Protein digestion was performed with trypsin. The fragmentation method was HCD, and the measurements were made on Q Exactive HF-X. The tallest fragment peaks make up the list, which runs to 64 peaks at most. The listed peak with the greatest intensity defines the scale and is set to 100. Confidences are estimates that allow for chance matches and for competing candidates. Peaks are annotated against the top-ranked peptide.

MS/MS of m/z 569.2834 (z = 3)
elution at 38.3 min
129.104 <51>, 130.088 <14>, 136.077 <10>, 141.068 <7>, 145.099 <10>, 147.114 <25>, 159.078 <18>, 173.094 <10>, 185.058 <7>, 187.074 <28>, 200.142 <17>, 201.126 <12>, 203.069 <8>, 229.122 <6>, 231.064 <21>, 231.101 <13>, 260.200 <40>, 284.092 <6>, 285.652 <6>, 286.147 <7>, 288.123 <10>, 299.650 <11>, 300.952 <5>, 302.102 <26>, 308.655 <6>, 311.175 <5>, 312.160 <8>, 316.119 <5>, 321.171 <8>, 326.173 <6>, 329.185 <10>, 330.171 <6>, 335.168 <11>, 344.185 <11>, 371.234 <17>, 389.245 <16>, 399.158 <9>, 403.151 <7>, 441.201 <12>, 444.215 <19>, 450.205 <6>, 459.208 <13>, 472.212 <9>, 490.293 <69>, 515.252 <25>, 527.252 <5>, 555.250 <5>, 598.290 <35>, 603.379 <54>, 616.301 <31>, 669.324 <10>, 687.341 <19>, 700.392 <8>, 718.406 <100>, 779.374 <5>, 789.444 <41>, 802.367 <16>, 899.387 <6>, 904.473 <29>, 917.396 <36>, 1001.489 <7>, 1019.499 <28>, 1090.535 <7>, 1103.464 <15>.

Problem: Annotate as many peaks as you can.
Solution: y6 = 718.406 | y4 = 490.293 | y5 = 603.379 | y1-18 = 129.104 | y7 = 789.444 | y2 = 260.200 | b9 = 917.396 | b6-18 = 598.290 | b6 = 616.301 | y8 = 904.473 | internal DA = 187.074 | y9 = 1019.499 | internal ADD = 302.102 | b5 = 515.252 | y1 = 147.114 | internal DD = 231.064 | b4 = 444.215 | b7 = 687.341 | internal DA-28 = 159.078 | b2 = 200.142 | y3-18 = 371.234 | y3 = 389.245 | b8 = 802.367 | b11 = 1103.464 | y1-17 = 130.088 | internal TE = 231.101 | internal DL-28 = 201.126 | b6-18^2 = 299.650 | internal LTE = 344.185 | b7-18^2 = 335.168 | internal AT = 173.094 | b7-18 = 669.324 | internal DAT = 288.123 | b3 = 329.185 | internal AT-28 = 145.099 | internal DD-28 = 203.069 | b3-17 = 312.160 | y6-18 = 700.392 | y9-18 = 1001.489 | internal TADD = 403.151 | y10 = 1090.535 | internal DL = 229.122 | b9-18 = 899.387 | internal LTE-18 = 326.173 | internal DLT = 330.171 | b6^2 = 308.655 | b3-18 = 311.175 | internal EDA = 316.119

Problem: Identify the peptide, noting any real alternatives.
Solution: AKEDATADDADLTELK
Confidence: confident, 99%
Alternative assignments: none

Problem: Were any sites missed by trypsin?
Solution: Total missed: 1 (after K2).